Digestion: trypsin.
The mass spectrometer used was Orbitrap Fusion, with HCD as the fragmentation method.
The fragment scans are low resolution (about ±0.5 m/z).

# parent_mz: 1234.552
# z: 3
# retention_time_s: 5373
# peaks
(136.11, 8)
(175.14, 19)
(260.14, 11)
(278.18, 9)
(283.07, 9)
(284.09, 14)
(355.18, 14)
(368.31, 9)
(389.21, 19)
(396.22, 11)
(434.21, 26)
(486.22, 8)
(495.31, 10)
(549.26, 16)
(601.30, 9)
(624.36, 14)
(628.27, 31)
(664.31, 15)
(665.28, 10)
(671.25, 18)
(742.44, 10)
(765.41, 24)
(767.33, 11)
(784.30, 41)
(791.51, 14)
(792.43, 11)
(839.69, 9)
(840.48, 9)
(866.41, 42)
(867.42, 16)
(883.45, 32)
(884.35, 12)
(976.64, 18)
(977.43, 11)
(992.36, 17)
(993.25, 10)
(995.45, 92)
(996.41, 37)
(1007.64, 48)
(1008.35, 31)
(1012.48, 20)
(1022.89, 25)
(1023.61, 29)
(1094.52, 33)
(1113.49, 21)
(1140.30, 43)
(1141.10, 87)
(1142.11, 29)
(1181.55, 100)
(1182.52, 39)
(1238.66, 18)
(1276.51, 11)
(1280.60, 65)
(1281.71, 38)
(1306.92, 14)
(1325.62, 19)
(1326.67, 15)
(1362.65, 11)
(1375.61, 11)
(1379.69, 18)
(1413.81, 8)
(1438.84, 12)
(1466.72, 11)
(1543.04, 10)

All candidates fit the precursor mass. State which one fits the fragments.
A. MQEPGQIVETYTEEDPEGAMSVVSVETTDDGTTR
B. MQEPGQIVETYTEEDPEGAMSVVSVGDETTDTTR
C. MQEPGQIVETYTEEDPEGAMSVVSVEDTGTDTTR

(A)
Series b and y, matched ions: 22 for A, 17 for B and 18 for C.

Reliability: 99%
Marked peaks:
136.11 → Y immonium
175.14 → y1
260.14 → b2
389.21 → b3
434.21 → y4
486.22 → b4
549.26 → y5
664.31 → y6
671.25 → b6
765.41 → y7
767.33 → b7-NH3
784.30 → b7
866.41 → y8
867.42 → y8 isotope
883.45 → b8
884.35 → b8 isotope
976.64 → y19 2+
995.45 → y9
996.41 → y9 isotope
1008.35 → b18-H2O 2+
1012.48 → b9
1094.52 → y10
1113.49 → b10
1181.55 → y11
1182.52 → y11 isotope
1276.51 → b11
1280.60 → y12
1281.71 → y12 isotope
1362.65 → y13-NH3
1379.69 → y13
1466.72 → y14